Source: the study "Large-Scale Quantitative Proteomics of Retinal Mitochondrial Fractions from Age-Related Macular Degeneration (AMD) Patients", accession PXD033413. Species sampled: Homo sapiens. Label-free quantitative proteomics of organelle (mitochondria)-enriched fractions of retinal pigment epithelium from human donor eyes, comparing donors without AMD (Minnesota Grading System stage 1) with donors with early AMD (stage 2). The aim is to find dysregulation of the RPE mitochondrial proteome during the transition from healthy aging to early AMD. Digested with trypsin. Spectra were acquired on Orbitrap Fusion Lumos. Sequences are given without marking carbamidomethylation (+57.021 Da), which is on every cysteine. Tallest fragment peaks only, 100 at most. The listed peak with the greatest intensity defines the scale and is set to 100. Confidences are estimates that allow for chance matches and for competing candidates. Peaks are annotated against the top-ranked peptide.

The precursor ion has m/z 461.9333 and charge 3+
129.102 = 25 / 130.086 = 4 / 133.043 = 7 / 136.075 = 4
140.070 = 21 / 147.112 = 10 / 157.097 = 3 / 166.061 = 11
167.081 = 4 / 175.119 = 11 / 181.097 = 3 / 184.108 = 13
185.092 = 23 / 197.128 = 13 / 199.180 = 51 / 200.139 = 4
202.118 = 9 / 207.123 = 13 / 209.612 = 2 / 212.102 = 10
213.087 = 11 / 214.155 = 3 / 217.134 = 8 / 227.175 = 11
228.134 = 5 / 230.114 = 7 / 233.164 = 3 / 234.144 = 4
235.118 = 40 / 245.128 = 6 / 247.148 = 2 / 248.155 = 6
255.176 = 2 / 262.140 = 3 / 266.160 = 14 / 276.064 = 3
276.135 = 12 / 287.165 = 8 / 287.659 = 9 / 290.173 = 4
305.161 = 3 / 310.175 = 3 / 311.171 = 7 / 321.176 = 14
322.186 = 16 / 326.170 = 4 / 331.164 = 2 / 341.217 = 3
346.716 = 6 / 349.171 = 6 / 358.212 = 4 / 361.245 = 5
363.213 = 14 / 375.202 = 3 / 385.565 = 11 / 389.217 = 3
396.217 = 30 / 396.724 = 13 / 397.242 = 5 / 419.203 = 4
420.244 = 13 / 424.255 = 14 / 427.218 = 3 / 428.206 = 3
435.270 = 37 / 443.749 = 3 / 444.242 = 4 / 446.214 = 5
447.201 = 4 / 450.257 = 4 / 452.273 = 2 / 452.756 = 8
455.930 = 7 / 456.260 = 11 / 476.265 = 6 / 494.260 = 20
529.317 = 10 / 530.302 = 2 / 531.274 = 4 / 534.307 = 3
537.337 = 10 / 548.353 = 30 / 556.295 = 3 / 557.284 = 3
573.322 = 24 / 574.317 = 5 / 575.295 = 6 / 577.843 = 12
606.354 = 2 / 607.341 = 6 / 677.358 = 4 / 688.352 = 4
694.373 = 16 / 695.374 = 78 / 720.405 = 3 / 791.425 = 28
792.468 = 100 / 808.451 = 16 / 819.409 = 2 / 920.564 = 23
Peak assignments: 175.119 y1 +R, 322.186 y2 +F, 435.270 y3 +L, 548.353 y4 +L, 792.468 y6 +PF, 920.564 y7 +K, 529.317 y8²⁺ +H, 577.843 y9²⁺ +P, 385.565 y9³⁺, 230.114 b2 +QT, 305.161 y2-NH3, 452.273 y7-NH3²⁺, 212.102 b2-H2O, 213.087 b2-NH3, 446.214 b4-H2O, 447.201 b4-NH3, 575.295 b5-NH3, 287.659 b5-H2O²⁺, 819.409 b7-NH3, 202.118 a2, 455.930 precursor-H2O³⁺, 456.260 precursor-NH3³⁺, 358.212 int PFL, 363.213 int PHK
Peptide candidates:
1. QTPHKPFLLFR, very high
PTMs: none | Formula: C67H102N18O14 | Precursor error: -3.0 ppm | Share of listed intensity explained: 32% | Backbone bonds with an ion: 8 of 10 | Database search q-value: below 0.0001 | Source protein: Long-chain fatty acid transport protein 2 (SLC27A2, O14975) | Protein's organism: Homo sapiens | Neutral mass: 1382.778 Da
Probably mixed in: IIFQVSSK, charge 2, m/z 461.27; its peaks: 147.112 y1, 227.175 b2, 234.144 y2, 321.176 y3, 420.244 y4, 695.374 y6, 808.451 y7